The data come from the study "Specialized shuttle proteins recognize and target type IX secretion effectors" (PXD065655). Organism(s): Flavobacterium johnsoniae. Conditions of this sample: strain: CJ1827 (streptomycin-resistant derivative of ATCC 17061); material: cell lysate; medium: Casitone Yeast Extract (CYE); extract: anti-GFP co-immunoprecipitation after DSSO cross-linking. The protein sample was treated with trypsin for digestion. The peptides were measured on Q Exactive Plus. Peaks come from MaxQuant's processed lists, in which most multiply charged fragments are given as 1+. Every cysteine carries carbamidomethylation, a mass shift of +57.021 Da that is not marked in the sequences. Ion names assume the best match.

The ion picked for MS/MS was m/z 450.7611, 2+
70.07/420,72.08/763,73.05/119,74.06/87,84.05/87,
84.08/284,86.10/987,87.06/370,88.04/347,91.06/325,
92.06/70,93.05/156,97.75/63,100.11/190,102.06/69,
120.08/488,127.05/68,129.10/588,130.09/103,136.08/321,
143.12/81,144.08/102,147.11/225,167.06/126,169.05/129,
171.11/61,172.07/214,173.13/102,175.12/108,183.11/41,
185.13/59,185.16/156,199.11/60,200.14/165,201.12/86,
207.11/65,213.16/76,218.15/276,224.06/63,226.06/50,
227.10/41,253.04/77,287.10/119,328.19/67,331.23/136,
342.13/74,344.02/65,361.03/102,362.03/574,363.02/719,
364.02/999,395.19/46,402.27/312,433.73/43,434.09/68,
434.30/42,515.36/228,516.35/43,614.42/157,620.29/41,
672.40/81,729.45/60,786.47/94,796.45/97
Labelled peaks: y1 +K (147.11); y2 +A (218.15); y3 +L (331.23); y4 +A (402.27); y5 +L (515.36); y6 +V (614.42); y7 +D (729.45); y8 +G (786.47); b2 +NG (172.07); b3 +D (287.10); y1-18 (129.10); y1-17 (130.09); y2-18 (200.14); y2-17 (201.12); a1 (87.06); a2 (144.08); internal DVL (328.19); immonium V (72.08); immonium K-17 (84.08); immonium L/I (86.10); immonium D (88.04)
Proposed peptides: {"NGDVLALAK": 0.99}
Chemical formula: C39H69N11O13
Calculated mass: 899.5076 Da
Mass error: +0.0 ppm
Bonds covered: 8 of 8
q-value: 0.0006
Source protein: Uncharacterized protein (SAMN05444388_101456, A0A1M5GKI6)